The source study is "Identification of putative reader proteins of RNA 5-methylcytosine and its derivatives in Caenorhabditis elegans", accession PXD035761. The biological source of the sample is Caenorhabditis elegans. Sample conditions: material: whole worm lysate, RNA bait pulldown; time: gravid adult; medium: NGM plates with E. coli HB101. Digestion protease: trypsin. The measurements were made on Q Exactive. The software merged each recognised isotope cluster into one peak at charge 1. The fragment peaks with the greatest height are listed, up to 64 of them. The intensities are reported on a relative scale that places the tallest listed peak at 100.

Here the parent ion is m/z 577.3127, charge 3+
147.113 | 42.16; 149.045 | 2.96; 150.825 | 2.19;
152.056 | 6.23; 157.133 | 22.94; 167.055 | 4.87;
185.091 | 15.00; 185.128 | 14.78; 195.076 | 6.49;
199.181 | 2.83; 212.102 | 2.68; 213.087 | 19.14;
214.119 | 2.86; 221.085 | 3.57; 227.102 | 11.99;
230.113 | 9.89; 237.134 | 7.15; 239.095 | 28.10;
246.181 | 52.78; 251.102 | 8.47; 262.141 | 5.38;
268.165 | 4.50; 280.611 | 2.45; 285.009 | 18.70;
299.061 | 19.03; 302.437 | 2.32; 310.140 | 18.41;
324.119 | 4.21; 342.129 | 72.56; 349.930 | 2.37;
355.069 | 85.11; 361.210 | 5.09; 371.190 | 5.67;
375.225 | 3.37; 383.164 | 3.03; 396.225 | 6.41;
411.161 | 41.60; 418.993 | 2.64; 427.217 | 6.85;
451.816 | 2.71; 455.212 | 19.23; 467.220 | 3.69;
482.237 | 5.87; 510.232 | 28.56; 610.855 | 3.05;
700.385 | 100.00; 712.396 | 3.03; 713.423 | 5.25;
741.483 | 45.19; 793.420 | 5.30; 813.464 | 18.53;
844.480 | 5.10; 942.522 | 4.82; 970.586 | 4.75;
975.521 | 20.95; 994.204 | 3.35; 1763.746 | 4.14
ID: DSAHVPGGLALHITDVK
Match probability: 0.90
Theoretical neutral mass: 1728.9159 Da; Cleavages seen: 6 of 16; Source protein: Mediator of RNA polymerase II transcription subunit 14 (rgr-1, Q03570); Residues: 723-739; Observed mass: 1728.916 Da
Fragment matches:
| m/z | ion |
|---|---|
| 147.113 | y1 |
| 212.102 | internal PGG |
| 246.181 | y2 |
| 361.210 | y3 |
| 383.164 | a4 |
| 396.225 | internal PGGLA |
| 411.161 | b4 |
| 482.237 | a5 |
| 510.232 | b5 |
| 610.855 | y12(2+) |
| 712.396 | y6 |